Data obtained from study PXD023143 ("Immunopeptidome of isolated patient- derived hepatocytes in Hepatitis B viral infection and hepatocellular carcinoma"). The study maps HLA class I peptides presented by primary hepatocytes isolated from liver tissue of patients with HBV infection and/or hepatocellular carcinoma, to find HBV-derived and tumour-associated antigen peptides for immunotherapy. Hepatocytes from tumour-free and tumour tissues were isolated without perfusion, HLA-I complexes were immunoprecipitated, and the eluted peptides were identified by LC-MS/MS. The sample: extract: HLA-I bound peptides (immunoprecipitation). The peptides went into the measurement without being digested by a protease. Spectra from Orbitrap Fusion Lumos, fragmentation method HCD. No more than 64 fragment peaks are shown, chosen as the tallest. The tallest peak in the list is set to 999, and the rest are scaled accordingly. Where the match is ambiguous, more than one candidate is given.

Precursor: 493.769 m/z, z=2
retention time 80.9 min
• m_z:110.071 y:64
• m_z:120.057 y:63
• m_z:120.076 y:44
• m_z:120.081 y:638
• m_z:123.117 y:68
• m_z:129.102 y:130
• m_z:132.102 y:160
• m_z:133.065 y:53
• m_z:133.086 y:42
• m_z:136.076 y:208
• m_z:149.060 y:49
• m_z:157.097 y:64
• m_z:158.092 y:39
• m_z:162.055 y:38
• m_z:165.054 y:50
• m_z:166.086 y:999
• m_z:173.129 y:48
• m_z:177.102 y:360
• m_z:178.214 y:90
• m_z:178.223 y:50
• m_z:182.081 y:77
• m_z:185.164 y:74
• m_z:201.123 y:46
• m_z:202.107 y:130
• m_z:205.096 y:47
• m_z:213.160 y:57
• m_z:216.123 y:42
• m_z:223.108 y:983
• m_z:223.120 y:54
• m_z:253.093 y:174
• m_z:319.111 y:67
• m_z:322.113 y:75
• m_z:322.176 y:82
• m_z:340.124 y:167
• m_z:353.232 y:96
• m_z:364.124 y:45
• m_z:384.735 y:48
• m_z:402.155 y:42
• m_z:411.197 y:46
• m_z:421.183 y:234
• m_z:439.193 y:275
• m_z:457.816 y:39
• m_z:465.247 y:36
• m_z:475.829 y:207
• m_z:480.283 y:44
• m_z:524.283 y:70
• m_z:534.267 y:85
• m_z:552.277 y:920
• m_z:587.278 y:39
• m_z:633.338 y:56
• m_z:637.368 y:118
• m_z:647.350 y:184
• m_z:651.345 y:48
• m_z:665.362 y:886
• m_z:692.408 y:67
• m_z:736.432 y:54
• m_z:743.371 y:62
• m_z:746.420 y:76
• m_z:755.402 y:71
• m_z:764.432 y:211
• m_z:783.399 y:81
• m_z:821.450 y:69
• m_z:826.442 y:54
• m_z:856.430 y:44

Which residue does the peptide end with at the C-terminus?
That is phenylalanine (F).

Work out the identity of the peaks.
{"y1": 166.086, "y2": 223.108, "y3": 322.176, "b2": 253.093, "b3": 340.124, "b4": 439.193, "b5": 552.277, "b6": 665.362, "b7": 764.432, "b8": 821.450, "y2-H2O": 205.096, "b3-H2O": 322.113, "b4-H2O": 421.183, "b5-H2O": 534.267, "b6-H2O": 647.350, "b7-H2O": 746.420, "a4": 411.197, "a5": 524.283, "a6": 637.368, "a7": 736.432, "VG-CO internal": 129.102, "VG internal": 157.097, "VL-CO internal": 185.164, "VL internal": 213.160, "immonium H": 110.071, "immonium F": 120.081}

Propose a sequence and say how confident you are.
* DHSVLLVGF (near certain)